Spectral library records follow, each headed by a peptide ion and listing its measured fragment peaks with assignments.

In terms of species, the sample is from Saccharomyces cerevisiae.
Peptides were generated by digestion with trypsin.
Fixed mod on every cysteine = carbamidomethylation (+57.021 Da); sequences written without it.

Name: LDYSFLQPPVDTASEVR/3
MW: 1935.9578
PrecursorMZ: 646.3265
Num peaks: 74
159.08 59
159.11 33
161.94 29
169.13 42
170.39 30
175.12 73 y1+
183.11 41
183.15 73
187.07 31
197.13 48
201.12 50 a2+
212.14 31
215.14 95
227.18 59
230.08 102
233.13 143
242.15 39
243.13 43
245.08 35
249.16 51
261.12 106
269.16 383
272.17 51
274.19 47 y2+
284.12 45
301.19 34
302.13 42
326.17 57
335.32 37
344.12 73
374.21 65
409.21 47
421.75 35
440.26 238
445.21 36
457.20 74
458.22 42
459.21 47
504.24 45
504.75 36
519.29 38
531.30 41
535.78 296 y10++
537.31 999
553.31 150
619.33 103
626.28 39 b5+
628.31 54
650.40 50
662.35 98 y6+
701.38 49
707.42 153
719.37 66
732.41 156
733.92 51
777.37 92 y7+
794.46 95
797.95 52
832.46 87
845.50 201
876.43 63 y8+
907.53 49
919.46 41
943.47 44
973.50 118 y9+
982.48 47
1007.47 54
1008.56 153
1031.51 90
1070.55 196 y10+
1105.62 93
1183.66 47
1190.62 46
1288.65 122
Confidence: near certain

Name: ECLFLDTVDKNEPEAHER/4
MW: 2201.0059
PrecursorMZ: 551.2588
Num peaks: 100
159.08 38
173.09 36
173.13 108 internal TV-CO
175.12 150 y1+
181.06 48
183.11 49 internal TV-H2O
189.09 58 internal DT-CO
199.07 44 internal DT-H2O
201.12 89 internal TV
217.08 68 internal DT
221.11 76 y3++
226.12 110
227.05 40
227.10 37 internal EP
229.12 105 internal LD
233.16 754 internal LF-CO
235.11 37
244.08 232
244.13 115 internal DK
246.13 123 internal CL-CO
256.63 82 y4++
261.16 281 internal LF
262.08 39 a2+
266.15 37
272.07 640 b2-H2O+
272.17 53
274.12 47 internal CL
290.08 203 b2+
294.15 74
298.14 71 internal PEA
304.16 105 y2+
312.15 67 internal LDT-H2O
316.15 39 internal DTV
330.17 67 internal LDT
357.16 83
358.17 38 internal DKN
369.68 329 y6++
376.19 92 internal FLD
385.15 307 b3-H2O+
403.17 40 b3+
424.26 37
425.20 52 y7-H2O++
431.18 42 internal DTVD
441.22 218 y3+
459.22 46
475.56 69 y12+++
477.24 38 internal FLDT
487.22 52 internal DKNE
508.24 40
512.26 320 y4+
513.91 73 y13+++
514.24 79 y13+++ isotope
523.33 144
532.22 47 b4-H2O+
545.93 83
555.27 210 y9++
558.29 52
594.41 51
600.63 63 y15+++
603.78 39 y10-H2O++
604.28 75 y10-NH3++
612.78 304 y10++
619.29 39
622.40 167
623.29 47 y5-H2O+
641.30 149 y5+
647.81 65
662.32 207 y11++
673.32 57
687.33 72
689.86 40
690.36 52
703.85 69
704.34 111
712.84 330 y12++
721.33 40 y6-NH3+
738.35 999 y6+
752.83 39
758.46 35
761.35 187 y13-H2O++
761.85 260 y13-NH3++
770.36 812 y13++
785.47 87
802.36 107
803.36 109
817.89 77 y14-H2O++
818.39 120 y14-NH3++
826.90 416 y14++
849.38 48 y7-H2O+
867.40 282 y7+
900.43 159 y15++
901.46 56
915.45 90
963.42 45 y8-H2O+
964.41 54 y8-NH3+
981.44 436 y8+
1062.51 53
1063.51 66
1109.53 120 y9+
1224.56 188 y10+
Confidence: near certain

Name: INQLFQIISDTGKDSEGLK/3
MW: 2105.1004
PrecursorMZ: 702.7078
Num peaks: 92
157.10 61
159.08 57 internal TG
159.09 181
165.10 86
166.55 48
169.13 72
171.08 64
173.13 231 internal IS-CO
175.12 102
183.11 125 internal IS-H2O
197.13 100
199.18 245
200.14 62 a2+
201.12 140 internal IS
211.11 134 b2-NH3+
214.16 209 internal QL-CO
215.14 62
224.14 60
225.12 68
226.08 65
228.13 277 b2+
233.17 68 internal LF-CO
238.15 98
242.15 256 internal QL
243.11 316 internal NQ
243.13 91
244.16 54
254.15 90
259.11 68
261.16 112 internal LF
266.15 87
276.13 578 internal FQ
300.12 67
317.22 155 y3+
331.21 63
339.17 136 b3-NH3+
356.19 412 b3+
389.22 361 internal QLF
407.23 152
414.93 63
440.24 66
447.19 76
489.23 97
494.97 60
500.25 171
502.30 67 internal LFQI
533.29 147 y5+
560.29 97
568.78 118 y11++
597.28 85
600.33 83
604.28 91
625.32 124 y12++
631.32 73
648.32 163 y6+
658.34 79
673.37 77
675.35 195
681.86 153 y13++
685.35 171
686.33 81
736.88 88 y14-H2O++
737.38 130 y14-NH3++
744.40 75 b6+
745.90 135 y14++
819.42 232 y15++
833.43 201 y8+
876.47 107
892.42 84
904.49 88
931.47 115 y17-NH3++
932.47 72
934.47 355 y9+
940.98 112
983.61 115
990.44 100
991.46 88
1023.46 140
1049.51 186 y10+
1051.50 104
1118.52 73 y11-H2O+
1119.54 114
1136.54 999 y11+
1208.60 93
1231.61 104 y12-H2O+
1249.62 858 y12+
1321.68 116
1344.67 83
1362.71 304 y13+
1473.72 95
1491.76 128
1638.88 98
Confidence: near certain

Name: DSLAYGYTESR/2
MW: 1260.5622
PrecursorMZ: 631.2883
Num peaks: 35
122.12 26
129.10 79
136.07 104 imm. Y
140.33 29
144.21 26
164.43 26
164.73 31
167.32 27
175.12 59 y1+
185.06 43 b2-H2O+
186.12 48
193.10 31
202.08 52
203.07 108 b2+
219.12 50
245.13 33 y2-NH3+
262.15 150 y2+
270.14 97
298.11 49
298.14 465 b3-H2O+
304.13 59
316.15 218 b3+
320.14 82
369.17 36 b4-H2O+
387.19 174 b4+
485.90 36
492.24 87 y4+
530.29 112
655.30 108 y5+
712.33 807 y6+
776.06 34
801.45 59
857.38 37 y7-H2O+
875.39 999 y7+
946.43 712 y8+
Confidence: near certain

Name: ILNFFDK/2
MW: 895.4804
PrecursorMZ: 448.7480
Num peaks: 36
98.60 39
110.07 112
120.07 56
120.08 567 imm. F
125.68 48
129.10 264 y1-H2O+
130.09 127 y1-NH3+
136.08 476
147.11 314 y1+
159.09 91
160.20 69
170.06 113
177.10 114
187.14 72
199.18 997 a2+
227.18 134 b2+
228.13 277 internal LN
234.12 566 internal NF-CO
235.15 86
244.13 95 y2-H2O+
262.12 337 internal NF
262.14 482 y2+
267.15 87
310.94 66
330.19 80
336.12 100
361.67 76
375.20 198 internal LNF
409.21 603 y3+
556.28 420 y4+
573.34 79
635.30 82
653.29 279 y5-NH3+
670.32 999 y5+
765.39 107 y6-H2O+
783.41 736 y6+
Confidence: near certain